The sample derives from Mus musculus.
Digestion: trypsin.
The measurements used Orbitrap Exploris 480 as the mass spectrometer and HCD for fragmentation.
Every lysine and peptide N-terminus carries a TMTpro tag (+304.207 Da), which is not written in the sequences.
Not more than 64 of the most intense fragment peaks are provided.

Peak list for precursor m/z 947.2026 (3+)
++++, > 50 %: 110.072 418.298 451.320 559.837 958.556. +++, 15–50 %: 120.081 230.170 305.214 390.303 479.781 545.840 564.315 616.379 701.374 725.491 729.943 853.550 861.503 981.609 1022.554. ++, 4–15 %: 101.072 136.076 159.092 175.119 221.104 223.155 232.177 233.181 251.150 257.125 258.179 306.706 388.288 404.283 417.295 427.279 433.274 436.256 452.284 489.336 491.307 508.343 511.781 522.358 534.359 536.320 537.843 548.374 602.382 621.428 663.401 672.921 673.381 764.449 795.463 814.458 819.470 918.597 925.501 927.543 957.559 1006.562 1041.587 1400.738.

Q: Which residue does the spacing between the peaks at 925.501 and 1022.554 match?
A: The interval measures 97.053 and matches proline (P), residue mass 97.053.

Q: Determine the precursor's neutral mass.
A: 2838.586 Da, i.e. (m/z − 1.00728) × 3.

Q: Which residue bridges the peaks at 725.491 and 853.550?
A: The gap comes to 128.059. The residue that fits is glutamine (Q), residue mass 128.059.

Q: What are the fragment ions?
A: 451.320 = y1 +K; 925.501 = y5; 1022.554 = y6 +P; 511.781 = y6^2+; 418.298 = b1 +L; 725.491 = b4 +PPI; 853.550 = b5 +Q; 981.609 = b6 +Q; 559.837 = b7^2+ +H; 616.379 = b8^2+ +I; 672.921 = b9^2+ +L; 729.943 = b10^2+ +N; 795.463 = b11^2+ +M; 534.359 = y2-64; 663.401 = y3-64; 764.449 = y4-64; 861.503 = y5-64; 958.556 = y6-64; 479.781 = y6-64^2+; 390.303 = a1; 223.155 = int(HI-28); 251.150 = int(HI); 257.125 = int(QQ); 436.256 = int(PPIQ); 564.315 = int(PPIQQ); 701.374 = int(PPIQQH); 101.072 = Imm-Q; 110.072 = Imm-H; 305.214 = intact tag

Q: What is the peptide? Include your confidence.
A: {"LPPIQQHILNMLDPPTEM[Oxidation]K": 0.99}

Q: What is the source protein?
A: X-ray repair cross-complementing protein 5 (Xrcc5, P27641), residues 505 to 523.

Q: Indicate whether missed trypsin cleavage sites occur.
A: No site was missed.

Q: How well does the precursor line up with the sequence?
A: The theoretical value, m/z 947.1950, yields a relative error of +8.0 ppm.

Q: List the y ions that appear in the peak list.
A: y1, y5 and y6.